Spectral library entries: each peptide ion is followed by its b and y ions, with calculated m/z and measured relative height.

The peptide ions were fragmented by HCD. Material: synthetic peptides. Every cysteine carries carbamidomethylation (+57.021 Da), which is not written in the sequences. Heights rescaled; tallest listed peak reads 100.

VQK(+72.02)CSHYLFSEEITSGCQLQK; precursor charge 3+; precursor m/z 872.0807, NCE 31
138.089:1 y2^2, 147.113:7 y1, 228.134:11 b2, 275.171:5 y2, 388.255:1 y3, 428.250:11 b3
488.221:1 b7^2, 516.314:1 y4, 544.763:1 b8^2, 588.281:1 b4, 646.811:1 y11^2, 661.814:1 b10^2
675.313:1 b5, 690.327:2 y12^2, 733.366:2 y6, 763.861:1 y13^2, 820.398:1 y7, 897.922:1 b14^2
901.935:100 y15^2, 921.446:3 y8, 969.949:1 b16^2, 1034.530:1 y9, 1163.573:1 y10, 1292.615:3 y11
1379.647:1 y12, 1451.662:1 b11, 1639.800:1 y14

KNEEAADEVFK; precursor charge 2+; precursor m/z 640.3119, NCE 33
147.113:100 y1, 243.145:8 b2, 294.181:32 y2, 390.200:10 y7^2, 519.243:10 y9^2, 522.292:10 y4
643.305:26 b6, 708.356:12 y6, 758.332:10 b7, 779.393:16 y7, 887.374:10 b8, 908.436:29 y8
986.443:22 b9, 1037.479:19 y9, 1151.521:41 y10

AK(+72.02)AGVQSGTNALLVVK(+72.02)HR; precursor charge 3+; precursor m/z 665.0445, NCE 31
175.119:36 y1, 256.651:1 y3^2, 272.160:100 b2, 306.185:1 y4^2, 312.178:23 y2, 314.177:2 b6^2
343.198:39 b3, 386.203:1 b8^2, 400.219:7 b4, 412.261:4 y6^2, 436.727:3 b9^2, 468.803:1 y7^2
493.749:5 b10^2, 499.287:4 b5, 504.322:2 y8^2, 512.294:39 y3, 529.267:12 b11^2, 561.343:5 y9^2
585.809:3 b12^2, 611.362:58 y4, 611.867:2 y10^2, 627.346:5 b6, 640.378:5 y11^2, 683.894:6 y12^2
710.431:47 y5, 714.378:2 b7, 747.923:5 y13^2, 797.457:4 y14^2, 823.515:44 y6, 825.968:18 y15^2
861.487:27 y16^2, 872.447:2 b9, 936.599:19 y7, 986.490:2 b10, 1007.636:12 y8, 1057.527:3 b11
1121.679:19 y9, 1222.727:5 y10, 1279.748:7 y11, 1366.780:15 y12, 1494.839:2 y13

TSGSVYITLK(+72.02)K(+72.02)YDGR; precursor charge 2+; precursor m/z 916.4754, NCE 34
175.119:61 y1, 189.087:11 b2, 232.140:47 y2, 246.108:11 b3, 333.140:12 b4, 347.167:16 y3
510.231:16 y4, 710.347:19 y5, 910.463:39 y6, 1023.547:42 y7, 1124.595:100 y8, 1237.679:56 y9
1400.742:77 y10

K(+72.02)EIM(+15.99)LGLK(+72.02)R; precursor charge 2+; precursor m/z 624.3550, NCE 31
175.119:95 y1, 330.166:100 b2, 375.235:30 y2, 437.241:1 b7^2, 443.250:69 b3, 459.776:10 y7^2
488.319:9 y3, 545.341:59 y4, 590.285:32 b4, 658.425:82 y5, 760.391:15 b6, 805.460:99 y6
873.475:4 b7, 918.544:75 y7, 1047.587:27 y8, 1073.591:3 b8

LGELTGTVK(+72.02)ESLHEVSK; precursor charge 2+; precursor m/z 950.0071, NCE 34
147.113:22 y1, 171.113:38 b2, 234.145:32 y2, 300.155:100 b3, 413.239:16 b4, 599.315:21 y5
799.431:32 y7, 928.473:18 y8, 1128.589:45 y9, 1227.658:31 y10, 1385.727:40 y12, 1486.775:22 y13

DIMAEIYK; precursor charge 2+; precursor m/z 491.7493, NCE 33
147.113:24 y1, 229.118:32 b2, 310.176:66 y2, 312.174:4 y5^2, 360.159:3 b3, 423.260:20 y3
431.196:2 b4, 552.303:14 y4, 623.340:44 y5, 754.380:100 y6